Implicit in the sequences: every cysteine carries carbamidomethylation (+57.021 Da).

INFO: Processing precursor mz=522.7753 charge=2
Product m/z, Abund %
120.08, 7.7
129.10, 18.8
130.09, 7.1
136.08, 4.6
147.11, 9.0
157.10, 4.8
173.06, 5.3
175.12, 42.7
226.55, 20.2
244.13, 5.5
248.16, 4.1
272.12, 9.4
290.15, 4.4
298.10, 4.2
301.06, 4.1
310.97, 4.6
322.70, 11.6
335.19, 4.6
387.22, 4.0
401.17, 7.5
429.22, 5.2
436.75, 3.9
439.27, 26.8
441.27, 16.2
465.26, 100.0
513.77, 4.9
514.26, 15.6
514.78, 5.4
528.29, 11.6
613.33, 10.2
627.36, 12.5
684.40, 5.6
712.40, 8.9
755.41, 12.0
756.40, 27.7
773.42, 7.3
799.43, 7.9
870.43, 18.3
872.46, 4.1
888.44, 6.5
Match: DGVEVVRDR (confidence 0.99)
PTMs: none; Formula: C42H73N15O16; Theoretical neutral mass: 1043.5360 Da; Precursor error: +0.1 ppm; Intensity explained: 67%; From protein: Fibronectin type-III domain-containing protein (CBS1_06750, A0ABX5QSF4); Species: Fervidobacterium changbaicum; Precursor neutral mass: 1043.536 Da
Identified fragments:
465.26	y8^2+
175.12	y1
756.40	y6-NH3
129.10	internal-GV-CO
870.43	b8
514.26	prec-NH3^2+
627.36	y5-NH3
755.41	b7
322.70	y5^2+
528.29	y4-NH3
272.12	b3
401.17	b4
773.42	y6
244.13	a3
173.06	b2
429.22	y3-NH3
513.77	prec-H2O^2+
157.10	internal-GV
290.15	y2
387.22	y6^2+
436.75	y7^2+

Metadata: This one is from Fervidobacterium changbaicum. Recorded for this sample: strain: CBS-1; genome: CP026721. Protease used: trypsin. These spectra were measured on Orbitrap Exploris 480.